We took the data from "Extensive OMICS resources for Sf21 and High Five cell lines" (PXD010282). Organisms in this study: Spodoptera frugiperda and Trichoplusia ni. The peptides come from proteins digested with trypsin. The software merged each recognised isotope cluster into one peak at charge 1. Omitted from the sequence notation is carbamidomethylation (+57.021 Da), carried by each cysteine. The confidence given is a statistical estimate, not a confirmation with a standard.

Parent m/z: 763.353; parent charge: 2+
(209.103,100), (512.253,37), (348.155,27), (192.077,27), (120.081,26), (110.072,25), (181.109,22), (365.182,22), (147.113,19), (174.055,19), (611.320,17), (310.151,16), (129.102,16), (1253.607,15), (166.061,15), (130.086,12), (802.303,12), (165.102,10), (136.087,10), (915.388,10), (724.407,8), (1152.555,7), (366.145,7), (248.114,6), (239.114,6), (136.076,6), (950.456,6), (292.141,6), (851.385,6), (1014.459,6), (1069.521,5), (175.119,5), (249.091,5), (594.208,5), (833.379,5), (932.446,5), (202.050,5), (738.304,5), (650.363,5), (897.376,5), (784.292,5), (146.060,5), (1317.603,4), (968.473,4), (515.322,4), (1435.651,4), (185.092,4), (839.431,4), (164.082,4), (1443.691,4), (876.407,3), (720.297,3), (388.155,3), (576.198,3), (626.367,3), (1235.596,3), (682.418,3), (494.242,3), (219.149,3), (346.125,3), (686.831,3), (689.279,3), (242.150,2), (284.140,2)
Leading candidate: AHTM[Oxidation]TEDIVFW[Dioxidation]K
Confidence: good, 90%
Also possible: n/a
Elemental formula: C68H100N16O22S | Share of listed intensity explained: 72%
Fragment ions:
(209.103,100) (b(2)), (512.253,37) (y(3)), (348.155,27) (y(2)-NH3), (192.077,27) (?), (120.081,26) (immonium F), (110.072,25) (immonium H), (181.109,22) (a(2)), (365.182,22) (y(2)), (147.113,19) (y(1)), (174.055,19) (?), (611.320,17) (y(4)), (310.151,16) (b(3)), (129.102,16) (y(1)-H2O), (1253.607,15) (y(10)-CH4SO), (166.061,15) (?), (130.086,12) (y(1)-NH3), (802.303,12) (b(7)), (165.102,10) (?), (136.087,10) (?), (915.388,10) (b(8)), (724.407,8) (y(5)), (1152.555,7) (y(9)-CH4SO), (366.145,7) (int. FW[Dioxidation]), (248.114,6) (?), (239.114,6) (int. HT), (136.076,6) (?), (950.456,6) (y(7)-H2O), (292.141,6) (b(3)-H2O), (851.385,6) (b(8)-CH4SO), (1014.459,6) (b(9)), (1069.521,5) (y(8)), (175.119,5) (?), (249.091,5) (int. TM[Oxidation]), (594.208,5) (?), (833.379,5) (?), (932.446,5) (?), (202.050,5) (?), (738.304,5) (b(7)-CH4SO), (650.363,5) (?), (897.376,5) (b(8)-H2O), (784.292,5) (b(7)-H2O), (146.060,5) (?), (1317.603,4) (y(10)), (968.473,4) (y(7)), (515.322,4) (?), (1435.651,4) (?), (185.092,4) (?), (839.431,4) (y(6)), (164.082,4) (?), (1443.691,4) (?), (876.407,3) (?), (720.297,3) (?), (388.155,3) (?), (576.198,3) (?), (626.367,3) (?), (1235.596,3) (?), (682.418,3) (?), (494.242,3) (y(3)-H2O), (219.149,3) (?), (346.125,3) (int. TED), (686.831,3) (?), (689.279,3) (?), (242.150,2) (?), (284.140,2) (?)